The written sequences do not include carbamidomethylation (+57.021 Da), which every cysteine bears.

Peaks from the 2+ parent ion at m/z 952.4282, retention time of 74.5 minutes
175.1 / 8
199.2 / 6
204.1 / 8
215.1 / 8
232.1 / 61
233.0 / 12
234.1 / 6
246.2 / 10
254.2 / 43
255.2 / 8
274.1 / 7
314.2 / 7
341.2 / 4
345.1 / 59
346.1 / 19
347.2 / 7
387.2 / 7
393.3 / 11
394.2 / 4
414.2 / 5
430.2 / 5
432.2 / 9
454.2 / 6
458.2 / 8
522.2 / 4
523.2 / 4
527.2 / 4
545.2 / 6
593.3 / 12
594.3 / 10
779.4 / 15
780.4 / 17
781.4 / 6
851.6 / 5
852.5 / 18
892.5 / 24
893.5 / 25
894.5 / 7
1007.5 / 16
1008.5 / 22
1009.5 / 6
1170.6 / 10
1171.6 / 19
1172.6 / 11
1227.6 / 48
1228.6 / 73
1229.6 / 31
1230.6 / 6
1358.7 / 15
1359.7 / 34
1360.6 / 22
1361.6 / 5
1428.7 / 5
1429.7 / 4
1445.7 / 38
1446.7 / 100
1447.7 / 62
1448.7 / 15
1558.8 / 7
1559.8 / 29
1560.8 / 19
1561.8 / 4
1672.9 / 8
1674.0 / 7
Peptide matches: not identified
Observed mass: 1902.842 Da

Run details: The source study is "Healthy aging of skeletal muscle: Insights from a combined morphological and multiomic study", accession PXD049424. Material from Homo sapiens was analysed. The sample: material: skeletal muscle biopsy; clinical group: healthy (no neuromuscular disorder); extract: whole tissue protein lysate, tryptic digest. Protease used: trypsin. The instrument was Orbitrap Fusion Lumos, and the fragmentation method was HCD. Fragment m/z values are accurate only to about 0.5.